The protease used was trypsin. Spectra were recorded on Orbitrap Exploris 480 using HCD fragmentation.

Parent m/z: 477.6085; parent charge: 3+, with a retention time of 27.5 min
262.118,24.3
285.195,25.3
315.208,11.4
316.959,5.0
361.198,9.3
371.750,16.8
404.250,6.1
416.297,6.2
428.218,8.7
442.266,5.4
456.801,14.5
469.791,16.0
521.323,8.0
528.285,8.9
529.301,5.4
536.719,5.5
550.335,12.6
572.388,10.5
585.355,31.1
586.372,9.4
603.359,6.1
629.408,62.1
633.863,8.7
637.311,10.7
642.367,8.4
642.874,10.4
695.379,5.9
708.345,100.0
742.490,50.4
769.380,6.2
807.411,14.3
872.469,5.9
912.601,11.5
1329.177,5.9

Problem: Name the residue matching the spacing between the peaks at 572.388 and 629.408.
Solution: The residue mass of glycine (G) is 57.021, which matches the gap of 57.020.

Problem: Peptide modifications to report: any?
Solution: No reportable modification.

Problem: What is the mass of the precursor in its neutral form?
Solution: The expression (m/z − 1.00728) × 3 evaluates to 1429.804 Da.

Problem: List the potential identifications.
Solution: {"FNAGEGIIGGVLKR": "high"}

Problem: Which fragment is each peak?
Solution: y6 at 629.408; y7 at 742.490; y12++ at 585.355; b2 at 262.118; y7++ at 371.750; y9++ at 456.801; y9 at 912.601; y6++ at 315.208; y5 at 572.388; y13-NH3++ at 633.863; y10++ at 521.323; y3 at 416.297